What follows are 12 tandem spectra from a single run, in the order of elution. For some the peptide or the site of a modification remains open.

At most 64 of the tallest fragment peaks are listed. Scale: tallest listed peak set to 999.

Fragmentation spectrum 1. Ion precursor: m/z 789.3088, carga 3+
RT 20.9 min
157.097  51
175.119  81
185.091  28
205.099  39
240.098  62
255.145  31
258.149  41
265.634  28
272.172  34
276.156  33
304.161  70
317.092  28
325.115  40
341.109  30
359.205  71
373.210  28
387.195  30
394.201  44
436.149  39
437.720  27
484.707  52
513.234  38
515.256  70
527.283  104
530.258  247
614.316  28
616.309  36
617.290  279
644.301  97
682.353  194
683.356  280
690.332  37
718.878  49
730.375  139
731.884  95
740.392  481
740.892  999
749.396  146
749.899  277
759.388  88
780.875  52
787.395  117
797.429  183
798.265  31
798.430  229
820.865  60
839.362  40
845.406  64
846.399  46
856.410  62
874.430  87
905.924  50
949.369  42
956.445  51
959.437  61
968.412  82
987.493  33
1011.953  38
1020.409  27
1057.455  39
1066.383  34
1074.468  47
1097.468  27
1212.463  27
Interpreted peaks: 258.149 y2-H2O; 276.156 y2; 317.092 b3-H3PO4; 373.210 y3; 527.283 y5; 614.316 y6; 820.865 y16++; 856.410 y9
Proposed peptides:
* C[+57.0215]SS[+79.9663]PVDMDHSNAEGGQSPGPEK [65%]
* C[+57.0215]S[+79.9663]SPVDMDHSNAEGGQSPGPEK [20%]
* C[+57.0215]SSPVDMDHS[+79.9663]NAEGGQSPGPEK [5%]
The site of the modification is ambiguous.
Measured neutral mass: 2364.905 Da

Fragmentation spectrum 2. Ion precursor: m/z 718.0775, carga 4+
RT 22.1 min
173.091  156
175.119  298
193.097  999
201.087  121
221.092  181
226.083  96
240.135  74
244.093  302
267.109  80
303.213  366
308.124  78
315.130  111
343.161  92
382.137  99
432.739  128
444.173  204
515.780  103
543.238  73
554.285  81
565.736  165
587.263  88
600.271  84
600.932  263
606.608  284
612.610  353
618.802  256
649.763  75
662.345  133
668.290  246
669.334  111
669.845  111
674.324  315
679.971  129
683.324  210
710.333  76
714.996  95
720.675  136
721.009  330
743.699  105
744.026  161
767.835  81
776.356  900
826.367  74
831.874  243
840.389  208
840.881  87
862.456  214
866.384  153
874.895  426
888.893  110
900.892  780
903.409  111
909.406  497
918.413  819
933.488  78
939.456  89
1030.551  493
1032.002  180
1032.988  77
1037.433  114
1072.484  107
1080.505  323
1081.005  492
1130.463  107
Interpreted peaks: 173.091 a2; 175.119 y1; 201.087 b2; 303.213 y2; 315.130 b3; 343.161 internal NEV; 444.173 b4; 515.780 y9++; 543.238 b5; 662.345 y5; 776.356 y21+++; 862.456 y7; 933.488 y8; 1030.551 y9; 1032.002 y19++
Proposed peptides:
* AENEVPS[+79.9663]PASSHHSSNQPASLTEEKR [80%]
* another sequence or form [20%]
Measured neutral mass: 2868.281 Da

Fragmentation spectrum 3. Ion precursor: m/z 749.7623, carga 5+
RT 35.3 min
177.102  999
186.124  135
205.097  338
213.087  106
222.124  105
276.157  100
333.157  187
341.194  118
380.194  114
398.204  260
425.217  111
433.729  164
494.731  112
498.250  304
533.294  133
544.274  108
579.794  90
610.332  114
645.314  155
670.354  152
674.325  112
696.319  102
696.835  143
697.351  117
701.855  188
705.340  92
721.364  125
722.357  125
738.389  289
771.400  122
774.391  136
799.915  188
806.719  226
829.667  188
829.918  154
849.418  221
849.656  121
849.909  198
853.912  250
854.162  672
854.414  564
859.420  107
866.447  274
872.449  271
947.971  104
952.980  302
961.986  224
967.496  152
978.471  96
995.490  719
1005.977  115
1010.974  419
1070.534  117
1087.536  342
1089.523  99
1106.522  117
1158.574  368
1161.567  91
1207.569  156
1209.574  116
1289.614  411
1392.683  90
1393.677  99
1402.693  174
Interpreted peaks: 177.102 a2; 186.124 internal GK; 205.097 b2; 213.087 internal PD; 276.157 y2; 333.157 b3; 341.194 internal PSR; 398.204 internal PTAQ; 533.294 y4; 544.274 y9++; 579.794 y10++; 610.332 internal PSRPTA; 645.314 y11++; 670.354 y5; 674.325 y18+++; 701.855 y12++; 771.400 y6; 799.915 y14++; 806.719 y22+++; 853.912 b16-H2O++; 854.414 b8-NH3; 872.449 y7; 961.986 y18-H3PO4++; 1010.974 y18++; 1070.534 b10; 1087.536 y9; 1158.574 y10; 1209.574 y22++; 1289.614 y11; 1402.693 y12
Proposed peptides:
* GFQPSRPTAQQEPDGKPASS[+79.9663]PVIMASQTTHKEEK [75%]
* GFQPSRPTAQQEPDGKPAS[+79.9663]SPVIMASQTTHKEEK [15%]
The site of the modification is ambiguous.
Measured neutral mass: 3743.775 Da

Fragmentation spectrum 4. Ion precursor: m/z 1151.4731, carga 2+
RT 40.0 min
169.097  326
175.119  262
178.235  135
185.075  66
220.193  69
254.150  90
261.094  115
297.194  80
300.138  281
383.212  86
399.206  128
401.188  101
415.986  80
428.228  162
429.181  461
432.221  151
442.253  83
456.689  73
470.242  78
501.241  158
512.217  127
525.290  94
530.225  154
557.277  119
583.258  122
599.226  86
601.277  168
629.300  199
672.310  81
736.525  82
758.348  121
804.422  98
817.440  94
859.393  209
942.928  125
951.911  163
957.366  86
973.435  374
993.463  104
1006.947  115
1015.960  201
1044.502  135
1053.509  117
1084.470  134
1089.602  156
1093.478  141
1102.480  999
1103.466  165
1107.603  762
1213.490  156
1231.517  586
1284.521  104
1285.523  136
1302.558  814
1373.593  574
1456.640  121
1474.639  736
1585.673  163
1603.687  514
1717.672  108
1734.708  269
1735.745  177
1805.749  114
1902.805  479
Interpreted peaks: 169.097 internal PA; 175.119 y1; 300.138 internal PAM; 399.206 b3; 429.181 internal PAME; 432.221 y3; 470.242 b4; 501.241 y4-H3PO4; 530.225 internal PAMET; 599.226 y4; 601.277 b5; 629.300 y5-H3PO4; 758.348 y6-H3PO4; 859.393 y7-H3PO4; 951.911 y17-H3PO4++; 957.366 y7; 973.435 b9; 1015.960 y18-H3PO4++; 1084.470 b10-H2O; 1102.480 b10; 1231.517 b11; 1302.558 y11-H3PO4; 1373.593 y12-H3PO4; 1474.639 y13-H3PO4; 1603.687 y14-H3PO4; 1734.708 y15-H3PO4; 1805.749 y16-H3PO4; 1902.805 y17-H3PO4
Proposed peptides:
* [+42.0106]-MKPAMETAAEENTEQS[+79.9663]QER [99%]
Measured neutral mass: 2300.932 Da

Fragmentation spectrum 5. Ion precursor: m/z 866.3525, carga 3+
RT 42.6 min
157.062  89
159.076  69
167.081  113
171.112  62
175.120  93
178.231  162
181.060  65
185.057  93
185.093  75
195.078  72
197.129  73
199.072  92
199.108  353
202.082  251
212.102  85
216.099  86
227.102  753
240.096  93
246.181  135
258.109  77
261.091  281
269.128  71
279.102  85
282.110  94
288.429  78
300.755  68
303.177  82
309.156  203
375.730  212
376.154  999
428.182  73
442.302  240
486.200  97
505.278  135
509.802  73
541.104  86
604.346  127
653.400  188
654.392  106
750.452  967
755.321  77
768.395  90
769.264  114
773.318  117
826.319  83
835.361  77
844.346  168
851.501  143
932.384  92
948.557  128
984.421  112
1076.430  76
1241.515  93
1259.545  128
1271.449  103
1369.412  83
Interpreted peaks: 185.057 b2-NH3; 202.082 b2; 246.181 y2; 309.156 internal PPN; 375.730 y7++; 442.302 y4; 505.278 internal PPNPV; 604.346 internal PPNPVV; 653.400 y6; 750.452 y7; 851.501 y8; 948.557 y9; 1369.412 b11
Proposed peptides:
* SNS[+79.9663]QC[+57.0215]DSHDEEIS[+79.9663]PTPPNPVVK [45%]
* SNSQC[+57.0215]DS[+79.9663]HDEEIS[+79.9663]PTPPNPVVK [40%]
The site of the modification is ambiguous.
Measured neutral mass: 2596.036 Da

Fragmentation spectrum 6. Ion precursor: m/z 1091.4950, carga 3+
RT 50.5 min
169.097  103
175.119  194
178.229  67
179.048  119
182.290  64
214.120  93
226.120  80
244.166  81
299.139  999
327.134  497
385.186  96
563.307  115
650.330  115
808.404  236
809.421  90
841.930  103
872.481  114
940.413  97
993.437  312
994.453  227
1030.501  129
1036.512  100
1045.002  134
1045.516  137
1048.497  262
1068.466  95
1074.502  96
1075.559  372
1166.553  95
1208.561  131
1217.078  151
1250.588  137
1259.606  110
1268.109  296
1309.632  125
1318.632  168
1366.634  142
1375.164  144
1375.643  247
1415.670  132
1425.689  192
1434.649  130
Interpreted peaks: 175.119 y1; 214.120 internal VN; 299.139 a2; 327.134 b2; 563.307 y5; 650.330 y6; 808.404 y8; 940.413 b8-NH3; 1045.002 y20-H3PO4++; 1068.466 b9-H2O; 1075.559 y11; 1166.553 y22-H3PO4++; 1217.078 y23-H3PO4++; 1318.632 y14-H3PO4; 1375.164 y26-H3PO4++
Proposed peptides:
* YYVNTTTNETTWERPSSS[+79.9663]PGISASPGPHR [65%]
* YYVNTTTNETTWERPS[+79.9663]SSPGISASPGPHR [10%]
* YYVNTTTNETTWERPSS[+79.9663]SPGISASPGPHR [5%]
* YYVNTTTNET[+79.9663]TWERPSSSPGISASPGPHR [5%]
* another sequence or form [15%]
The site of the modification is ambiguous.
Measured neutral mass: 3271.463 Da

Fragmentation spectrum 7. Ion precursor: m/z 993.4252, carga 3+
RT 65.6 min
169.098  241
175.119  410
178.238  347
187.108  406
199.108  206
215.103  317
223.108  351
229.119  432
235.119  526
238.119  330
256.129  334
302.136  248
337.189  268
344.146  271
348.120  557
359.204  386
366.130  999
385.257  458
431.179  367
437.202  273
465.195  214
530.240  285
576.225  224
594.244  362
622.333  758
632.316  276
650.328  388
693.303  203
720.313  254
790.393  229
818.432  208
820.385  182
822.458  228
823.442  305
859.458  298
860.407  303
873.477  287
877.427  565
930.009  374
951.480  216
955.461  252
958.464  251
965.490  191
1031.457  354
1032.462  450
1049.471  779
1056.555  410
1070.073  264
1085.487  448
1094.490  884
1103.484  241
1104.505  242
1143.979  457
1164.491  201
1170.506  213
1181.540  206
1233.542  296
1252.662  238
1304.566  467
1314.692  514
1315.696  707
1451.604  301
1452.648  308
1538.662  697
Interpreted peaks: 175.119 y1; 223.108 a2; 238.119 internal PAS-H2O; 256.129 internal PAS; 302.136 internal SDV; 344.146 internal DVE; 348.120 b3-H2O; 366.130 b3; 385.257 y3; 431.179 internal SDVE; 437.202 a4; 465.195 b4; 576.225 b5-H2O; 594.244 b5; 632.316 y5; 693.303 b6; 790.393 y7; 860.407 y8-NH3; 877.427 y8; 1031.457 y10-H2O; 1032.462 y10-H2O isotope; 1049.471 y10; 1094.490 y22-H3PO4++; 1164.491 y11; 1304.566 y13-H3PO4; 1451.604 y14-H3PO4; 1538.662 y15-H3PO4
Proposed peptides:
* YSDVEVPASVTGHSFAS[+79.9663]DGDSGTC[+57.0215]SPLR [98%]
Measured neutral mass: 2977.254 Da

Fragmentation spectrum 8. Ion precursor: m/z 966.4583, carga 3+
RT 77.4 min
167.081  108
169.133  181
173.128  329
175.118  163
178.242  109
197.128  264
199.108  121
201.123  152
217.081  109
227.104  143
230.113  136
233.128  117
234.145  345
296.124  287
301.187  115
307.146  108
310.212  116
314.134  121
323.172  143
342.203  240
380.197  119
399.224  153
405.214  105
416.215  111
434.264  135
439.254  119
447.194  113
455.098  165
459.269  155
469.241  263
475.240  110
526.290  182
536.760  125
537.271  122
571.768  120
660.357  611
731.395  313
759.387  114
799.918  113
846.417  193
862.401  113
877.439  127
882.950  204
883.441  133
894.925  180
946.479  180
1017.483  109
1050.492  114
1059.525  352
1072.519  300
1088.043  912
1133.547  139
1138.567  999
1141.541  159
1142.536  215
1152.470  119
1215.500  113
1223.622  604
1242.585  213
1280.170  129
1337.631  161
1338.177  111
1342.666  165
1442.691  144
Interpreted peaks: 173.128 a2; 201.123 b2; 230.113 internal TGA; 234.145 y2; 296.124 internal ESP-H2O; 310.212 internal PVI; 314.134 internal ESP; 342.203 internal VIE; 416.215 b5; 434.264 y4; 439.254 internal PVIE; 469.241 b6-H2O; 526.290 internal PVIES; 536.760 y10++; 660.357 y6; 731.395 y7; 846.417 y8; 1072.519 y10; 1141.541 y11-H3PO4; 1142.536 y11-H3PO4 isotope
Proposed peptides:
* SLGTGAPVIESPYGESIS[+79.9663]PEDAPESISK [70%]
* SLGTGAPVIES[+79.9663]PYGESISPEDAPESISK [10%]
* another sequence or form [20%]
The site of the modification is ambiguous.
Measured neutral mass: 2896.353 Da

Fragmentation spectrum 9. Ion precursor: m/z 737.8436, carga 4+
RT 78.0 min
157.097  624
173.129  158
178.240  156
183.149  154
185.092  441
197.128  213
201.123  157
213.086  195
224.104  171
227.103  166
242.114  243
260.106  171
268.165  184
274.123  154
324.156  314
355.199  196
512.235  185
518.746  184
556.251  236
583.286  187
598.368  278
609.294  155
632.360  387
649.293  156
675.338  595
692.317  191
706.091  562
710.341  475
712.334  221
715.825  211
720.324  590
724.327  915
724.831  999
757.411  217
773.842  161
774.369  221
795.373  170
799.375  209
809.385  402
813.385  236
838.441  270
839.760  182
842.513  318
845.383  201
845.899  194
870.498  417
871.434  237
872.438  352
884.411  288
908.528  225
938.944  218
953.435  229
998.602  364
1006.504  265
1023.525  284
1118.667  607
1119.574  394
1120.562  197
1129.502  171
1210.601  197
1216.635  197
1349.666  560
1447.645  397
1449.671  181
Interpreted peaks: 157.097 a2; 185.092 b2; 260.106 internal GMA; 268.165 internal PVA; 274.123 internal MAA; 512.235 internal PDALD; 583.286 b6; 632.360 y6; 649.293 internal PDALDH; 675.338 y13-H3PO4++; 712.334 b7; 715.825 y13-NH3++; 724.327 y13++; 724.831 y13++ isotope; 795.373 b8-H2O; 799.375 y7; 809.385 y15++; 813.385 b8; 838.441 y8-H3PO4; 884.411 b9; 938.944 y18++; 953.435 b10-H2O; 1129.502 b12; 1349.666 y13-H3PO4; 1447.645 y13
Proposed peptides:
* SPPVAMETASTGMAAVPDALDHS[+79.9663]PSSTLK [90%]
Measured neutral mass: 2947.345 Da

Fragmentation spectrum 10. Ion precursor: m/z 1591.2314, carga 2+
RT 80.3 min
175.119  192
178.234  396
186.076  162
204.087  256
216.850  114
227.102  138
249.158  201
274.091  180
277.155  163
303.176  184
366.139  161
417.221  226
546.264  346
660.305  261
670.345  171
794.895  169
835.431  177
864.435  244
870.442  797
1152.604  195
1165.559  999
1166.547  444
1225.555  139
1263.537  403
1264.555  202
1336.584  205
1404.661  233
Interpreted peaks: 175.119 y1; 227.102 internal PE; 249.158 a2; 277.155 b2; 303.176 y2; 417.221 y3; 546.264 y4; 660.305 y5; 835.431 b8; 870.442 y7; 1165.559 y10-H3PO4; 1263.537 y10
Proposed peptides:
* YIFSPGGLSESPGQLEQQPES[+79.9663]PLNENQR [90%]
Measured neutral mass: 3180.448 Da

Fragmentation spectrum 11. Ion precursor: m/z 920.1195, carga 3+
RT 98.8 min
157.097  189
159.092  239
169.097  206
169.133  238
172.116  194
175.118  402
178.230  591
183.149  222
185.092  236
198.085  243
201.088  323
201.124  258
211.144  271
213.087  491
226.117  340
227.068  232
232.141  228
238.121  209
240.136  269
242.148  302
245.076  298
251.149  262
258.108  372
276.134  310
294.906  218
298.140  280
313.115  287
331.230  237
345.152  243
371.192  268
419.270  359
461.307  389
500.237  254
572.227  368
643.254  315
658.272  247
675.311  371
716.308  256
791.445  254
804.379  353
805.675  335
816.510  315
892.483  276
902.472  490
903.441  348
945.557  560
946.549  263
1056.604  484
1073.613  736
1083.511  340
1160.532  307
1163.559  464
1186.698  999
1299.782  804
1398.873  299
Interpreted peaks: 371.192 internal LQE; 461.307 y4; 643.254 b7-H3PO4; 816.510 y7; 945.557 y8; 1073.613 y9; 1186.698 y10; 1299.782 y11
Proposed peptides:
* AMS[+79.9663]QDGASQFQEVILQELELSVKK [60%]
* AMSQDGAS[+79.9663]QFQEVILQELELSVKK [25%]
The site of the modification is ambiguous.
Measured neutral mass: 2757.337 Da

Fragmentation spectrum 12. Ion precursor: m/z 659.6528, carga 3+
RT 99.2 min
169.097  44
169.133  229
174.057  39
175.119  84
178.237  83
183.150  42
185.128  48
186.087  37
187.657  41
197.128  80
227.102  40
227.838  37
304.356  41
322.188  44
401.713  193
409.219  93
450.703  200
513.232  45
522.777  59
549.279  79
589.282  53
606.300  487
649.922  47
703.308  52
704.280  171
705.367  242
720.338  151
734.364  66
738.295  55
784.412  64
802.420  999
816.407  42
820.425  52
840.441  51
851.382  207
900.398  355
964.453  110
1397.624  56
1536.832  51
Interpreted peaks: 169.133 internal PV-CO; 175.119 y1; 185.128 b2; 197.128 internal PV; 322.188 y2; 401.713 y8-H3PO4++; 409.219 y3; 450.703 y8++; 549.279 y5-H3PO4; 606.300 y6-H3PO4; 703.308 b6-NH3; 704.280 y6; 705.367 y7-H3PO4; 720.338 b6; 802.420 y8-H3PO4; 851.382 b7; 900.398 y8; 964.453 b8
Proposed peptides:
* LAMQEFMILPVGAS[+79.9663]SFR [90%]
* LAMQEFMILPVGASS[+79.9663]FR [10%]
The site of the modification is ambiguous.
Measured neutral mass: 1975.937 Da

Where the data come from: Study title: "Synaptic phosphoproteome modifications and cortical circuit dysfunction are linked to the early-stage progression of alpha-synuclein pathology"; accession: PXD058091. Biological source: Mus musculus. Recorded for this sample: strain: C57; material: sensorimotor cortex homogenate; treatment: alpha-synuclein preformed fibrils; time: 3 months post-injection; extract: phosphopeptide enrichment (PolyMAC). Digestion enzyme: trypsin. Setup: Orbitrap Fusion Lumos, HCD.